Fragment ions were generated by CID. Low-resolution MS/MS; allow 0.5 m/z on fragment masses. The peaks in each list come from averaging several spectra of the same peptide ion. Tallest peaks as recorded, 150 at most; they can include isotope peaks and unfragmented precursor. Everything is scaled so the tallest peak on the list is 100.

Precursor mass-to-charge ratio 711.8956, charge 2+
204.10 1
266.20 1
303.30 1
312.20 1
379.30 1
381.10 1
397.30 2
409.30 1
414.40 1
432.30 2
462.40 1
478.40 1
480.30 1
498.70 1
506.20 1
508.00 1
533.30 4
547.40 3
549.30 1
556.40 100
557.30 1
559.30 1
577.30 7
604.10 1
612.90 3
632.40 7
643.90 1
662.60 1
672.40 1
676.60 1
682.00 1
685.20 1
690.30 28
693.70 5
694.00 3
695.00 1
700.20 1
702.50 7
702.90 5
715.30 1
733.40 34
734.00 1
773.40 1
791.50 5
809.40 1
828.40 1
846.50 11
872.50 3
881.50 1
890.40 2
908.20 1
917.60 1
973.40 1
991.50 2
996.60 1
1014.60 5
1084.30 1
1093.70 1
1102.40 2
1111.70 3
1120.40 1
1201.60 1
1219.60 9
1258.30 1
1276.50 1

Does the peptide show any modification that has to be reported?
Yes, modified as follows: cyclisation to pyroglutamate on Q1.

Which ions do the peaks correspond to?
y5+ 533.30; y11-H2O++ 547.40; y11++ 556.40; b6+ 577.30; y12++ 612.90; y6+ 632.40; b7+ 690.30; parent-H2O++ 702.90; y7+ 733.40; b8+ 791.50; y8+ 846.50; b9-H2O+ 872.50; y10+ 1014.60; b11-H2O+ 1102.40; y11+ 1111.70; b12+ 1219.60

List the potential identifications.
Q(-17.03)SLPPALTVTEVGK
Confidence: 0.99

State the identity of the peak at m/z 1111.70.
Peak m/z 1111.70 -> y11+: the last 11 residues (PPALTVTEVGK), charge 1+.

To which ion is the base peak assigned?
It is y11++ at m/z 556.40: the last 11 residues (PPALTVTEVGK), charge 2+.